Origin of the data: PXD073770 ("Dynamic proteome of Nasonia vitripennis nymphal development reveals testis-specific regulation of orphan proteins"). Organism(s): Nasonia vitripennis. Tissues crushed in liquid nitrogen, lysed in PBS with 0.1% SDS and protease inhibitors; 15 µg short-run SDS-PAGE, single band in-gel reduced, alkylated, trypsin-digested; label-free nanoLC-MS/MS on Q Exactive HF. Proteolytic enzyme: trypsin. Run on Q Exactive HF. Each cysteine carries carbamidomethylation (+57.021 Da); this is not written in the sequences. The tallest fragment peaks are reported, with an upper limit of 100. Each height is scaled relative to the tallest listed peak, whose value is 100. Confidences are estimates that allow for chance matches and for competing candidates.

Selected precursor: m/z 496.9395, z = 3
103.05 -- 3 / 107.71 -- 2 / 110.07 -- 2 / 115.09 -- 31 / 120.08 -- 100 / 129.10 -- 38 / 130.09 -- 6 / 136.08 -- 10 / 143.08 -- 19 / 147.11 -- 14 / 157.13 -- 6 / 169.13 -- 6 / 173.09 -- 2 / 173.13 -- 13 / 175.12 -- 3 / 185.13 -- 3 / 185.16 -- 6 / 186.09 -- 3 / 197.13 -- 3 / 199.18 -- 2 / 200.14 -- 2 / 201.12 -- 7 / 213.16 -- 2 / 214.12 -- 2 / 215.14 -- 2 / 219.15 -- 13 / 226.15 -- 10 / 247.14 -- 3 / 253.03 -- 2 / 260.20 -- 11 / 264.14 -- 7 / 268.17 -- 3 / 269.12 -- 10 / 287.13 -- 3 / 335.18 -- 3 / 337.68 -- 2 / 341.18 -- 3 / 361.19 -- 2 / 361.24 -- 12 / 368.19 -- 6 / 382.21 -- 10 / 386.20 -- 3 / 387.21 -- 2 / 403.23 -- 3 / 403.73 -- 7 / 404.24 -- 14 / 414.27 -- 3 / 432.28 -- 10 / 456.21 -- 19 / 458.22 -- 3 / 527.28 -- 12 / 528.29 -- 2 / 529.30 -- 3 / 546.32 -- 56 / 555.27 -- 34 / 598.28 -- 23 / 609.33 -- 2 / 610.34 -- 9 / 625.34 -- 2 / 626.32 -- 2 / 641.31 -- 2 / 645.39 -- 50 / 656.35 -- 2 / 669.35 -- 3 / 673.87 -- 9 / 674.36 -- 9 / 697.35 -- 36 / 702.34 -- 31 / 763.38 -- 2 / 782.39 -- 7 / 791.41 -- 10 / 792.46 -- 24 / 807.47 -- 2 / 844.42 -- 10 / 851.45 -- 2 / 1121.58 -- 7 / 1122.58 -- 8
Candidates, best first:
#1 AAPKDDVFVNATIK, probability 99%
Mods: none
Theoretical neutral mass: 1487.7984 Da
Backbone bonds with an ion: 11 of 13
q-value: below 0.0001
Species: Nasonia vitripennis
Measured neutral mass: 1487.797 Da
Stretches of unproven order: none
Labelled peaks: 147.11 y(1), 260.20 y(2), 361.24 y(3), 432.28 y(4), 546.32 y(5), 645.39 y(6), 792.46 y(7), 1121.58 y(10), 625.34 y(11)²⁺, 673.87 y(12)²⁺, 143.08 b(2), 598.28 b(6), 697.35 b(7), 844.42 b(8), 129.10 y(1)-H2O, 130.09 y(1)-NH3, 414.27 y(4)-H2O, 529.30 y(5)-NH3, 115.09 a(2), 173.09 int. AT, 186.09 int. NA, 197.13 int. TI-H2O, 214.12 int. VN, 215.14 int. TI, 219.15 int. VF-CO, 226.15 int. PK, 247.14 int. VF, 269.12 int. NAT-H2O, 287.13 int. NAT, 341.18 int. PKD, 386.20 int. VNAT, 456.21 int. PKDD, 458.22 int. KDDV, 555.27 int. PKDDV, 702.34 int. PKDDVF, 120.08 imm F, 1122.58 y(10) iso1